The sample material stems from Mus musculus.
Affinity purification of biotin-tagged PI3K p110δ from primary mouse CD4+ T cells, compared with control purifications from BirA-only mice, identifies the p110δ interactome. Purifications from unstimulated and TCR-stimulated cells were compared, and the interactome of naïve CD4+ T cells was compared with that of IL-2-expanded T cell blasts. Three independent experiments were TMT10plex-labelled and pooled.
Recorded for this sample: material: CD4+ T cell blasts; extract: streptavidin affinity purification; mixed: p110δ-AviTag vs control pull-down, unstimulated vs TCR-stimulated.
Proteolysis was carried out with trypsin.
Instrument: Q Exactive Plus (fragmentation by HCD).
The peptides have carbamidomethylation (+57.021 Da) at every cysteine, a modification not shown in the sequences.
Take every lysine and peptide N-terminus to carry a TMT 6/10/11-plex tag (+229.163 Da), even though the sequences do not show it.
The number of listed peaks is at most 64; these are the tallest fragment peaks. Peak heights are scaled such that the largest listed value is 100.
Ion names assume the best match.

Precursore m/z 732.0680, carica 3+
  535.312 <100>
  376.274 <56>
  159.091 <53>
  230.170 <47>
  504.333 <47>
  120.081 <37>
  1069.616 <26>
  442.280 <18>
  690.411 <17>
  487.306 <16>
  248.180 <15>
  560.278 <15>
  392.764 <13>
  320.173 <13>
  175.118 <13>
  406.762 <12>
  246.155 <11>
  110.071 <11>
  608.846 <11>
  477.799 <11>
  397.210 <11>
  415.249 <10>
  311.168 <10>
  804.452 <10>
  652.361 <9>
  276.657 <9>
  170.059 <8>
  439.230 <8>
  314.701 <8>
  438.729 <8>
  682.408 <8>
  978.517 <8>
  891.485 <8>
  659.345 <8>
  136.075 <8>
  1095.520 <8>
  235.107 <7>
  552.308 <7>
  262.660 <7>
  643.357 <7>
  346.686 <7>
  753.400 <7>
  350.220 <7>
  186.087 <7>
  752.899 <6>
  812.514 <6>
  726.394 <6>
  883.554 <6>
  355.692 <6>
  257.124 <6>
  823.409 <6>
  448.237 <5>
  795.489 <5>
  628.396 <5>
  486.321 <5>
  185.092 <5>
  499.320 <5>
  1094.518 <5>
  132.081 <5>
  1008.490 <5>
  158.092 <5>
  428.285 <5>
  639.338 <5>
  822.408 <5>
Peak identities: 120.08 imm. F; 159.09 imm. W; 230.17 whole tag; 235.11 internal FS; 314.70 b3++; 350.22 b4++; 376.27 y1; 406.76 b5++; 442.28 b6++; 477.80 b7++; 486.32 y2-H2O; 487.31 y2-NH3; 504.33 y2; 535.31 b8++; 608.85 b9++; 628.40 b3; 643.36 b10-H2O++; 652.36 b10++; 682.41 b4-NH3; 690.41 y3; 726.39 p-NH3+++; 752.90 b12++; 753.40 b12++ iso1; 795.49 b5-NH3; 804.45 y4; 812.51 b5; 883.55 b6; 891.49 y5; 978.52 y6; 1069.62 b8
Leading candidate: RLEALAADFSSNWQK (confident, 99%)
Modified residues: only the fixed ones; Chemical formula: C93[13C]8H158N24[15N]2O28; Theoretical neutral mass: 2193.1948 Da; Mass error: -5.7 ppm; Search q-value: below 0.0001